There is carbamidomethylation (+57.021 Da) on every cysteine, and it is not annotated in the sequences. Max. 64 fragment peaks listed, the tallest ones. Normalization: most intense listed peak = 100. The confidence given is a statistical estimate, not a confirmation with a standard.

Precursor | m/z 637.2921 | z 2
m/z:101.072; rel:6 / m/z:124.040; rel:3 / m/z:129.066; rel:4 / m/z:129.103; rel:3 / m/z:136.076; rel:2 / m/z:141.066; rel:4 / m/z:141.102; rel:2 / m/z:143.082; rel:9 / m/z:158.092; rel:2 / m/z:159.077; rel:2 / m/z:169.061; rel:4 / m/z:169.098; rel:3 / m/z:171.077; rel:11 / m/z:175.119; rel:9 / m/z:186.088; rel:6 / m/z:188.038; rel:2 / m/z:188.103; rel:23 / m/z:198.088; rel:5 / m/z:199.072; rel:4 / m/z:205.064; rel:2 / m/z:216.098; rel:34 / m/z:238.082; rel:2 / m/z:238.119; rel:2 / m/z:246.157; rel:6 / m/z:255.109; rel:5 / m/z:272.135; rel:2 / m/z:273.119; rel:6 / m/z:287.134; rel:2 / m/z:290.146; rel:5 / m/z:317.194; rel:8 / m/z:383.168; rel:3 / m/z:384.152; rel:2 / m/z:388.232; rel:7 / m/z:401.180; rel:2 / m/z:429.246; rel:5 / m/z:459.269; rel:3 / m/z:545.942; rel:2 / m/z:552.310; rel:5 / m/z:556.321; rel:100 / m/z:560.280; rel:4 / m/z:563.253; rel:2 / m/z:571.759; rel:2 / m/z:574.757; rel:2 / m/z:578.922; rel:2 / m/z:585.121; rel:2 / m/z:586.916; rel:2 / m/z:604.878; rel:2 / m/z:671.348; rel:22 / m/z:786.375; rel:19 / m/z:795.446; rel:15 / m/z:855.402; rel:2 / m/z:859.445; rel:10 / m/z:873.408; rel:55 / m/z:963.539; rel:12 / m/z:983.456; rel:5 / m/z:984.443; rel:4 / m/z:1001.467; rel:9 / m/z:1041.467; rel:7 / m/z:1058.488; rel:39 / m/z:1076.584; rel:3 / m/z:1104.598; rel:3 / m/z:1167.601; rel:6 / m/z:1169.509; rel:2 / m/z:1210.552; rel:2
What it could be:
1. NTGQSDDPAAAAR: very high
Modifications: none; Calculated mass: 1272.5695 Da; Share of listed intensity explained: 77%; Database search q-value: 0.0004; From protein: non-specific serine/threonine protein kinase (Tb09.160.4770, Q38ES8); Neutral mass: 1272.570 Da; Order taken from the database: N1-T2
Annotation: 101.072 imm(Q); 141.066 int. TG-H2O; 141.102 int. PA-CO; 143.082 int. AA; 158.092 y1-NH3; 159.077 int. TG; 169.098 int. PA; 175.119 y1; 186.088 int. GQ; 188.103 a2; 198.088 b2-H2O; 199.072 b2-NH3; 216.098 b2; 246.157 y2; 255.109 b3-H2O; 273.119 b3; 287.134 int. TGQ; 317.194 y3; 383.168 b4-H2O; 384.152 b4-NH3; 388.232 y4; 401.180 b4; 459.269 y5; 556.321 y6; 571.759 y12-NH3 2+; 671.348 y7; 786.375 y8; 855.402 y9-H2O; 873.408 y9; 983.456 y10-H2O; 984.443 y10-NH3; 1001.467 y10; 1041.467 y11-NH3; 1058.488 y11

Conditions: Organism of origin: Trypanosoma brucei. The study asks which proteins lie close to the flagellar tip protein CARP3, which is needed for social motility and tsetse fly salivary gland colonization in Trypanosoma brucei. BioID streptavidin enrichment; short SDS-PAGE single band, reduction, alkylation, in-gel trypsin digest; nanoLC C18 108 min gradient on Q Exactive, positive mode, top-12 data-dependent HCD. Conditions of this sample: material: cells; time: bloodstream form. Digestion protease: trypsin. These spectra were measured on Q Exactive. These are deconvoluted peaks, so an ion of higher charge, the precursor included, can appear at its 1+ m/z.